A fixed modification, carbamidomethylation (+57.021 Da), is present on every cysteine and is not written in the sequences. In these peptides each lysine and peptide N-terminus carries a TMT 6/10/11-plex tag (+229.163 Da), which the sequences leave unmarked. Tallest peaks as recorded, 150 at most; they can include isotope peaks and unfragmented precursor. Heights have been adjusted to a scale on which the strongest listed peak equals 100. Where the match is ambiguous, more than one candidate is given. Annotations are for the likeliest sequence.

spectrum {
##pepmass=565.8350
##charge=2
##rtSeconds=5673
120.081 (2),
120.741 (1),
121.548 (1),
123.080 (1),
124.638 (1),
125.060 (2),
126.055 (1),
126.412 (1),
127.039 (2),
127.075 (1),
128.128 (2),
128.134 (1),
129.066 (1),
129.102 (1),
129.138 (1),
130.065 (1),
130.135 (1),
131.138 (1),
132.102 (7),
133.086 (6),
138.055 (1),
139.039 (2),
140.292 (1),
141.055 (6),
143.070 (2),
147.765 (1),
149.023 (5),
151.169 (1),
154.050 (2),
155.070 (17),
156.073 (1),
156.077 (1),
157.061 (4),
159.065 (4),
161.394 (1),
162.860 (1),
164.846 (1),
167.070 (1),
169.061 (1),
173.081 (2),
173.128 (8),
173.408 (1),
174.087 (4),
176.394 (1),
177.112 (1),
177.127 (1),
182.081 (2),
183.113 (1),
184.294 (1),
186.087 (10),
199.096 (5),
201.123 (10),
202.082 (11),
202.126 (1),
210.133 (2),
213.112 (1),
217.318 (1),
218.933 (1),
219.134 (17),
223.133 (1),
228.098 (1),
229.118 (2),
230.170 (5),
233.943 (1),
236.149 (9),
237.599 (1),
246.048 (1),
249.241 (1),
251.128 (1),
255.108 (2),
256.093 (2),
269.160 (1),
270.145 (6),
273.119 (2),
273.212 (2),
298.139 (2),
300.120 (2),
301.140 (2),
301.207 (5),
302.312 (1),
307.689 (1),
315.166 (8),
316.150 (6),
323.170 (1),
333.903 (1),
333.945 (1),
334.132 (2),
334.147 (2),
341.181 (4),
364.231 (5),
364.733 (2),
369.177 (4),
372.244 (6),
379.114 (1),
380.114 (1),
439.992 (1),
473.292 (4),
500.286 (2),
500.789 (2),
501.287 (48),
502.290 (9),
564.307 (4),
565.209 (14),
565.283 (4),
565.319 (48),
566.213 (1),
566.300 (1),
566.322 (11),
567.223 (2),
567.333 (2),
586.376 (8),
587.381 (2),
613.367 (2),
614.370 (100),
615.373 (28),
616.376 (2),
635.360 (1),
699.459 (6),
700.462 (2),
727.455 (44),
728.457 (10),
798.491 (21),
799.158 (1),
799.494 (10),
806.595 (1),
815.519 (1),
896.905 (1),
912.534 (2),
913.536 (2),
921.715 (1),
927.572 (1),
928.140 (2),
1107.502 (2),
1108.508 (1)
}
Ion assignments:
132.102 y1 +L
219.134 y2 +S
301.207 b1 +A
372.244 b2 +A
501.287 b3 +E
614.370 b4 +L
727.455 b5 +I
798.491 b6 +A
912.534 b7 +N
201.123 y2-H2O
315.166 y3-H2O
316.150 y3-NH3
273.212 a1
473.292 a3
586.376 a4
699.459 a5
174.087 NS-CO internal
186.087 AN internal
202.082 NS internal
255.108 ANS-H2O internal
273.119 ANS internal
230.170 intact tag
128.128 reporter
128.134 reporter
129.138 reporter
130.135 reporter
131.138 reporter
202.126 y2-H2O isotope
502.290 b3 isotope
587.381 a4 isotope
615.373 b4 isotope
616.376 b4 2nd isotope
700.462 a5 isotope
728.457 b5 isotope
799.494 b6 isotope
913.536 b7 isotope
Proposed sequence: AAELIANSL, 0.99
Mods: only the fixed ones
Elemental formula: C47[13C]4H88N11[15N]O16
Theoretical neutral mass: 1129.6546 Da
Matched intensity: 60%
Backbone bonds with an ion: 8 of 8
Protein: Prohibitin 1 (PHB1, P35232)
Organism: Homo sapiens
Precursor neutral mass: 1129.655 Da
Order not fixed by the main ion series: none

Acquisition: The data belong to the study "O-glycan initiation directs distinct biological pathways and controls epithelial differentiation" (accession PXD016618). The sample derives from Homo sapiens. Recorded for this sample: run type: fraction series; strain: HaCaT; material: keratinocyte cell line; extract: Jacalin lectin enriched desialylated O-glycopeptides; method: TMT10plex, Orbitrap Fusion, HCD/ETD; mixed conditions: wild type, GALNT1 knockout, GALNT2 knockout, GALNT3 knockout (three clones each); fraction: high pH fraction 4. For digestion, trypsin was used.